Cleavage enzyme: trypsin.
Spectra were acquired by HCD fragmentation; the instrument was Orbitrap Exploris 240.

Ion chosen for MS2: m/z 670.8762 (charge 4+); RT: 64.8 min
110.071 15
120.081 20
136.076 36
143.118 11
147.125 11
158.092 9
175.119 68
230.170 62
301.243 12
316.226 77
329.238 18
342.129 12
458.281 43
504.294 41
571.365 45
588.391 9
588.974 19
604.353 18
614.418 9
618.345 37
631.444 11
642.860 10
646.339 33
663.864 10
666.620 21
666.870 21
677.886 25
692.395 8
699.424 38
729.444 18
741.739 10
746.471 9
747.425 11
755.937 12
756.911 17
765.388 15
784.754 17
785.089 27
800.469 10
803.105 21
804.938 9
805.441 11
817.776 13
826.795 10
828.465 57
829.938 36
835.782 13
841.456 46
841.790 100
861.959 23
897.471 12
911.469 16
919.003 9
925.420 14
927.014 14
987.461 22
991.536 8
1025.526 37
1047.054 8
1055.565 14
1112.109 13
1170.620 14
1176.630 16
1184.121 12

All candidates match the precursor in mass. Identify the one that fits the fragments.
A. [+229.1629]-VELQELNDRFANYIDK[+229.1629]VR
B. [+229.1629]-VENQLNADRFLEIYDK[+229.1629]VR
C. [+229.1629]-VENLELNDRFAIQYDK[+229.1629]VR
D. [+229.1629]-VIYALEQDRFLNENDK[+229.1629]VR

A fits best.

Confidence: near certain, 99%
Explained peaks:
- y3 2+, 316.23
- y1, 175.12
- whole tag, 230.17
- b5, 828.47
- b3, 571.37
- b2, 458.28
- y10 3+, 504.29
- b4, 699.42
- y13 3+, 618.35
- b15 2+, 1025.53
- b12 2+, 829.94
- imm. Y, 136.08
- y17 3+ M+1, 785.09
- y9 2+, 677.89
- y12-NH3 2+, 861.96
- b16 3+, 803.11
- parent-NH3 4+, 666.62
- parent-NH3 4+ M+1, 666.87
- imm. F, 120.08
- b1, 329.24
- y4-NH3, 729.44
- y8 2+, 604.35
- y17 3+, 784.75
- b13 2+, 911.47
- y17 2+, 1176.63
- b8, 1170.62
- y15 2+, 1055.57
- y13 2+, 927.01
- y16 2+, 1112.11
- y10 2+, 755.94
- a1, 301.24
- y3, 631.44
- y10-NH3 2+, 747.43
- y11-NH3 2+ M+1, 805.44
- b9 2+, 663.86
- y16 3+, 741.74
- a5, 800.47
- y3-NH3, 614.42
- y4, 746.47
- y1-NH3, 158.09
- y11-NH3 2+, 804.94
- y15-NH3 2+, 1047.05
- y14 2+, 991.54